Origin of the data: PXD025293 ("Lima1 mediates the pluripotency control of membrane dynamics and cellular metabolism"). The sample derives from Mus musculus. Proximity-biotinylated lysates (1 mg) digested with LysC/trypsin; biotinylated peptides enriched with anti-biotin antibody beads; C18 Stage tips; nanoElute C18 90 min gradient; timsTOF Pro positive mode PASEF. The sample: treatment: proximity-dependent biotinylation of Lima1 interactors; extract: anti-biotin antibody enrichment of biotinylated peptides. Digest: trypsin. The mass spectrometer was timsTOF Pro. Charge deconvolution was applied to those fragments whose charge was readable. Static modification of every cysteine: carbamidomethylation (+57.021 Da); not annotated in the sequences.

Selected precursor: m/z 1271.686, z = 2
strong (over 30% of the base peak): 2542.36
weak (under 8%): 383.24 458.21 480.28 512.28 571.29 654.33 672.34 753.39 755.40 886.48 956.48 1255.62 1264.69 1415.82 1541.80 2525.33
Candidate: (ac)-AALCLTVNAGNPPLEALLAVEHVK
Confidence in the match: 0.90
Modified residues: acetylation on the N-terminus
Molecular formula: C113H188N30O34S
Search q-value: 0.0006
Protein match: Bifunctional glutamate/proline--tRNA ligase (Eprs1, Q8CGC7)
Assignments: 383.24 -> y3 | 458.21 -> b4 | 512.28 -> y4 | 571.29 -> b5 | 654.33 -> b6-18 | 672.34 -> b6 | 753.39 -> b7-18 | 886.48 -> y17^2 | 956.48 -> b9 | 1415.82 -> y13 | 2542.36 -> precursor